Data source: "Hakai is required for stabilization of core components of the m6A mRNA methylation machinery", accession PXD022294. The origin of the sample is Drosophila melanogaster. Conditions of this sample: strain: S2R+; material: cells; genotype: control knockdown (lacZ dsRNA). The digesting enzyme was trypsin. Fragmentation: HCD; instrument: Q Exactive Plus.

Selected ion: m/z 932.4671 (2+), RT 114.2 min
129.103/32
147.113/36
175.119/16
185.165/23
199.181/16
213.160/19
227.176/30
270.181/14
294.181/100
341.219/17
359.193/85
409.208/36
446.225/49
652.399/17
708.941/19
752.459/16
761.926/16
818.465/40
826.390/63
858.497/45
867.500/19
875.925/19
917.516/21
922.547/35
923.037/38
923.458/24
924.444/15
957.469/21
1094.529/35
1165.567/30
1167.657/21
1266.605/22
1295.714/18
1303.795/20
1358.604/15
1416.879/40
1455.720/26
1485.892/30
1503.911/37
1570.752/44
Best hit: IVGAEQTAHSTNFVDFK (prob. 0.99)
Molecular formula: C83H126N22O27
Theoretical neutral mass: 1862.9163 Da
Precursor error: +1.8 ppm
Intensity explained: 46%
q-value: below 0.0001
Protein match: LP02352p (Dmel\CG18596, Q9VD22)
Residues: 1062-1078
Observed mass: 1862.920 Da
Assigned peaks: 147.113 -> y1, 294.181 -> y2, 409.208 -> y3, 957.469 -> y8, 1094.529 -> y9, 1165.567 -> y10, 1266.605 -> y11, 826.390 -> y15^2+, 875.925 -> y16^2+, 213.160 -> b2, 270.181 -> b3, 341.219 -> b4, 1455.720 -> b14, 1570.752 -> b15, 129.103 -> y1-H2O, 185.165 -> a2, 923.458 -> parent-H2O^2+